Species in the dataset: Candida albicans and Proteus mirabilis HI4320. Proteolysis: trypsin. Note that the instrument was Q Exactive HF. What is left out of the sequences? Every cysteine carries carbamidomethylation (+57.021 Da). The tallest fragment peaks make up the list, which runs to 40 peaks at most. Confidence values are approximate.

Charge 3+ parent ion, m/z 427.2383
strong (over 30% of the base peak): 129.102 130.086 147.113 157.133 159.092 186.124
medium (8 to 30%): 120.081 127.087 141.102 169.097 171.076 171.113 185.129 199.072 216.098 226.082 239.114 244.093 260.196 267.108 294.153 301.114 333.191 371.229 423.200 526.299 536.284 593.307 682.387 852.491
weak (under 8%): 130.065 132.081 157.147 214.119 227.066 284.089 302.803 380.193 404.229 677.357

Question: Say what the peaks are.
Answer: 147.113 (y(1)); 260.196 (y(2)); 526.299 (y(4)); 682.387 (y(6)); 852.491 (y(8)); 185.129 (b(2)); 129.102 (y(1)-H2O); 130.086 (y(1)-NH3); 371.229 (y(3)-H2O); 157.133 (a(2)); 301.114 (int(NEG)); 380.193 (int(HEL)); 423.200 (int(GVHE))

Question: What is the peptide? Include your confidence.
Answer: AINEGLGVHELK
Confidence: 99%
Not ruled out: none close